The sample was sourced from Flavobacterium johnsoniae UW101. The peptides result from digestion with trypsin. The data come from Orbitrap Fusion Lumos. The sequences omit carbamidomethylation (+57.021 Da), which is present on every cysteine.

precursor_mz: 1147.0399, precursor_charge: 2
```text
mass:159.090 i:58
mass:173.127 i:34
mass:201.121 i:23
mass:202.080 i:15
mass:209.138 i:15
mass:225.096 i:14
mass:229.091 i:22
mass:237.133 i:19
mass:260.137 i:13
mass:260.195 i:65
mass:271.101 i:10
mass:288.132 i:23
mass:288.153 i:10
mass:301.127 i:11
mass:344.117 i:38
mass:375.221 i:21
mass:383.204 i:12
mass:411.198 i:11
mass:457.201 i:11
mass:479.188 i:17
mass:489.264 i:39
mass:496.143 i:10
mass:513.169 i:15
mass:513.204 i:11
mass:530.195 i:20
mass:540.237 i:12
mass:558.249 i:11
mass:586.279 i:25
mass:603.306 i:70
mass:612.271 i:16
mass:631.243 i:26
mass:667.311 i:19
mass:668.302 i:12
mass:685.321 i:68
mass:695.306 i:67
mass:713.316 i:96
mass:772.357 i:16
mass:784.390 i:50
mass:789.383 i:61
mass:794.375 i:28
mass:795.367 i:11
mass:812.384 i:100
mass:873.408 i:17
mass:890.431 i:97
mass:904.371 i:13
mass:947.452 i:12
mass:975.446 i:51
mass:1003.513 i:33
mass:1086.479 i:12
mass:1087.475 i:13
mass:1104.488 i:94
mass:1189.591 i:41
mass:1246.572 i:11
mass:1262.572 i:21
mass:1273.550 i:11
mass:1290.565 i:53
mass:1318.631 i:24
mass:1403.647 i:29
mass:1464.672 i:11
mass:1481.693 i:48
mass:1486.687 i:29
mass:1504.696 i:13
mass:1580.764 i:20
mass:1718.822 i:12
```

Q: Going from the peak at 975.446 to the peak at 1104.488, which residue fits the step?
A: A residue mass of 129.043, that of glutamate (E), matches the observed gap of 129.042.

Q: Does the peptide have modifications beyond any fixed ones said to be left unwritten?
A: None to report.

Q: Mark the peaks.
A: 260.20 = y2, 375.22 = y3, 489.26 = y4, 603.31 = y5, 789.38 = y6, 890.43 = y7, 1003.51 = y8, 1189.59 = y9, 1318.63 = y10, 1481.69 = y11, 1580.76 = y12, 201.12 = b2, 288.15 = b3, 713.32 = b7, 812.38 = b8, 975.45 = b9, 1104.49 = b10, 1290.57 = b11, 1403.65 = b12, 1504.70 = b13, 586.28 = y5-17, 772.36 = y6-17, 873.41 = y7-17, 1464.67 = y11-17, 558.25 = b6-18, 695.31 = b7-18, 794.38 = b8-18, 1086.48 = b10-18, 1273.55 = b11-17, 1486.69 = b13-18, 173.13 = a2, 685.32 = a7, 784.39 = a8, 947.45 = a9, 1262.57 = a11, 202.08 = SN internal, 209.14 = HV-28 internal, 225.10 = SH internal, 229.09 = NN internal, 237.13 = HV internal, 260.14 = TW-28 internal, 288.13 = TW internal, 301.13 = WN internal, 344.12 = NND internal, 411.20 = SSHV internal, 457.20 = NNDL internal, 479.19 = YEW internal, 530.20 = WNND internal, 159.09 = Imm-W, 1087.48 = b10-18 M+1

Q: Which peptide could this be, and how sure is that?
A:
* SLSNSSHVYEWITWNNDLK (0.99)

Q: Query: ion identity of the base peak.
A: Ion b8 is the peak at m/z 812.384: the first 8 residues (SLSNSSHV), charge 1+.

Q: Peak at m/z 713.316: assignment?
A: m/z 713.316 is b7: the first 7 residues (SLSNSSH), charge 1+.

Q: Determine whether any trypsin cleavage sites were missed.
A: There are none.

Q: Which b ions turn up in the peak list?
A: b2, b3, b7, b8, b9, b10, b11, b12 and b13.